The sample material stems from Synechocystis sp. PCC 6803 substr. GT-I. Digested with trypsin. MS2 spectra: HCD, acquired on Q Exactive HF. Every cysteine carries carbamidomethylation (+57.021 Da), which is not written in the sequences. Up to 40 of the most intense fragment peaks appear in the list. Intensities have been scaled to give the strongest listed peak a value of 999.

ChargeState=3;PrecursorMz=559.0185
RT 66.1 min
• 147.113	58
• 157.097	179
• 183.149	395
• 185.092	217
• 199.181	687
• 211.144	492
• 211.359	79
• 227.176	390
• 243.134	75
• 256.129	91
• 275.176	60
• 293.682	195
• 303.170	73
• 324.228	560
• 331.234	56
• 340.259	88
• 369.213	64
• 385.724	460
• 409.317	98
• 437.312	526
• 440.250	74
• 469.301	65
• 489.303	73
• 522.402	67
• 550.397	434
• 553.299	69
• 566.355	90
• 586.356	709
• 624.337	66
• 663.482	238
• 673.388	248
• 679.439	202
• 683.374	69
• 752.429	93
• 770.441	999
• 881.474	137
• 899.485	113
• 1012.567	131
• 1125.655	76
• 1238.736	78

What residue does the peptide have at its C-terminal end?
It is lysine (K).

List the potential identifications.
LLPIILLEPSPSALAK
ID confidence: high, 99%
Lower-ranked matches: none in contention

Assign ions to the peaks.
y1 147.113
internal PS-CO 157.097
internal LP-CO 183.149
internal PS 185.092
a2 199.181
internal LP 211.144
b2 227.176
internal LE 243.134
internal PSA 256.129
y6²⁺ 293.682
b3 324.228
y3 331.234
internal IIL 340.259
internal PSAL 369.213
y8²⁺ 385.724
a4 409.317
b4 437.312
internal PSALA 440.250
internal ILLE 469.301
y5 489.303
a5 522.402
b5 550.397
internal PSPSAL 553.299
y6 586.356
b6 663.482
y7 673.388
internal PIILLE 679.439
y8-H2O 752.429
y8 770.441
y9-H2O 881.474
y9 899.485
y10 1012.567
y11 1125.655
y12 1238.736

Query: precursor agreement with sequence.
From the calculated m/z, 559.0183, an error of +0.3 ppm follows.